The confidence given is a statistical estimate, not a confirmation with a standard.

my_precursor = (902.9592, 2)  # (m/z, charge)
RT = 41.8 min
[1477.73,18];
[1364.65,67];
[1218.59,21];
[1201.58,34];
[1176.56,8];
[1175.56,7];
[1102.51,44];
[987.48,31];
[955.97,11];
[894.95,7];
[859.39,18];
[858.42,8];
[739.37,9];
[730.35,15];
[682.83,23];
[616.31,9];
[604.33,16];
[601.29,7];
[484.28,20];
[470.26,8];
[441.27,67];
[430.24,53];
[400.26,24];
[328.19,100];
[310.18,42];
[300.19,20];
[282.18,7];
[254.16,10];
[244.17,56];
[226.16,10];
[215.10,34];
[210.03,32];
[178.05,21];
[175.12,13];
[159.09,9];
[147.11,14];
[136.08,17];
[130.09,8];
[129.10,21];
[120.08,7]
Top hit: (+42.01)-ATLIYVDKENGEPGTR (confidence 99%)
PTMs: acetylation on the N-terminus
Chemical formula: C78H125N21O28
Monoisotopic mass: 1803.9003 Da
Error: +2.0 ppm
Share of listed intensity explained: 67%
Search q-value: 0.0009
Protein's organism: Homo sapiens
Residues whose order the peaks leave open: A1-T2, G11-E12, P13-T15
Assignments:
ion	m/z
imm(Y)	136.08
y1	175.12
b2	215.10
a3	300.19
b3-H2O	310.18
b3	328.19
y4	430.24
b4	441.27
y11²⁺	601.29
b5	604.33
y6	616.31
y12²⁺	682.83
y7	730.35
y13²⁺	739.37
y8	859.39
y9	987.48
y10	1102.51
y11	1201.58
y12	1364.65
y13	1477.73

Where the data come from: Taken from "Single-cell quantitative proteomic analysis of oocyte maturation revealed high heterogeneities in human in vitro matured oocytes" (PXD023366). Species of origin: Homo sapiens. Sample details: material: oocyte (single cell); time: metaphase II; treatment: in vivo maturation. Protease used: trypsin. For these measurements the instrument was Q Exactive HF and fragmentation was done by HCD.